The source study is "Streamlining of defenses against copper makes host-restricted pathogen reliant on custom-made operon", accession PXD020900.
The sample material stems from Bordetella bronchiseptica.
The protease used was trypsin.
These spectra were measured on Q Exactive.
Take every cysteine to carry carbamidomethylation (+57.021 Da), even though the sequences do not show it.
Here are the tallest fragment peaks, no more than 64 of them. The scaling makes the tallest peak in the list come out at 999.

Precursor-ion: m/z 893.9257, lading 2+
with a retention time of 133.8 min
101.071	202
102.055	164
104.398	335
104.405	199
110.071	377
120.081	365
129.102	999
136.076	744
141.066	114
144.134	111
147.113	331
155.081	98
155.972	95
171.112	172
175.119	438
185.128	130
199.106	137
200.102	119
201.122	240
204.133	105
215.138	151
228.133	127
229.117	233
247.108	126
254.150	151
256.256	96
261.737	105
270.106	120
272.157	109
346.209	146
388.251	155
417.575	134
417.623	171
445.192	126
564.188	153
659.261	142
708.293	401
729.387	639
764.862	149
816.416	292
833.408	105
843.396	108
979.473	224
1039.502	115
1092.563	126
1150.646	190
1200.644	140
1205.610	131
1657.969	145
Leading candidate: LDDSYTLYSPGTGAAQK (90%)
Formula: C78H119N19O29; Theoretical neutral mass: 1785.8421 Da; Explained intensity: 41%; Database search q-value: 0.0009
Peak annotations: 101.071 = immonium Q, 129.102 = y1-H2O, 136.076 = immonium Y, 147.113 = y1, 200.102 = int. GAA, 201.122 = a2, 229.117 = b2, 346.209 = y3, 729.387 = y8, 816.416 = y9, 979.473 = y10, 1092.563 = y11